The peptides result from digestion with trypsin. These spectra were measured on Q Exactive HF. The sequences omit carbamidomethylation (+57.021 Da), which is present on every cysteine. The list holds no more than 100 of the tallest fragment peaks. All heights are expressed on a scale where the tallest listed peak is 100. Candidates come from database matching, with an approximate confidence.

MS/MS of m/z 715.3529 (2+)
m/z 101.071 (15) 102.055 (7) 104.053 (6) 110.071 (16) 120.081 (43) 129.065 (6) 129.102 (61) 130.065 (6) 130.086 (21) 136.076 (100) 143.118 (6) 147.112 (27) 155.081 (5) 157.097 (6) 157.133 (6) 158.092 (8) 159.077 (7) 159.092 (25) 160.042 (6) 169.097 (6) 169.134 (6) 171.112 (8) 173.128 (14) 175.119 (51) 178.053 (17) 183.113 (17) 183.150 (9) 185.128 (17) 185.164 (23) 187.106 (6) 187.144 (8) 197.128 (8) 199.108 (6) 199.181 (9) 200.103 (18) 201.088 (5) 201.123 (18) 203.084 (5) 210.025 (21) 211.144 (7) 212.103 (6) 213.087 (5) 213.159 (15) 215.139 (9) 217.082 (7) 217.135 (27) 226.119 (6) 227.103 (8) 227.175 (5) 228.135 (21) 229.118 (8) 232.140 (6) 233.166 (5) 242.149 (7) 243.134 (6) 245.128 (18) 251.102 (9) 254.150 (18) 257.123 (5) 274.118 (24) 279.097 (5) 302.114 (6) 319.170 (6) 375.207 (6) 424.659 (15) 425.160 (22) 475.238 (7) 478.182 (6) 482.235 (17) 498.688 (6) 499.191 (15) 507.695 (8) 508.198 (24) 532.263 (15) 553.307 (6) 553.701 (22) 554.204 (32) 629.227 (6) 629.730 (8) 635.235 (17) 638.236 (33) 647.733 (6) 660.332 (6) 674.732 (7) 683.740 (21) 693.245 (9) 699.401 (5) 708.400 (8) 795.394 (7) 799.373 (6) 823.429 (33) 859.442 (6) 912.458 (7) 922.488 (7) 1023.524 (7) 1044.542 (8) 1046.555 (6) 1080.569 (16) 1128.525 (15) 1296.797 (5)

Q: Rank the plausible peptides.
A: ADYGTVDILYGSR
P(correct): 99%
Alternative assignments: none

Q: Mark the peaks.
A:
  136.076 imm Y
  158.092 y1-NH3
  159.077 a2
  175.119 y1
  245.128 y2-NH3
  319.170 y3
  482.235 y4
  508.198 b5
  708.400 y6
  823.429 y7
  922.488 y8
  1080.569 y10

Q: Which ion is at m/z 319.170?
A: The peak at m/z 319.170 comes from y3, that is, the last 3 residues (GSR), charge 1+.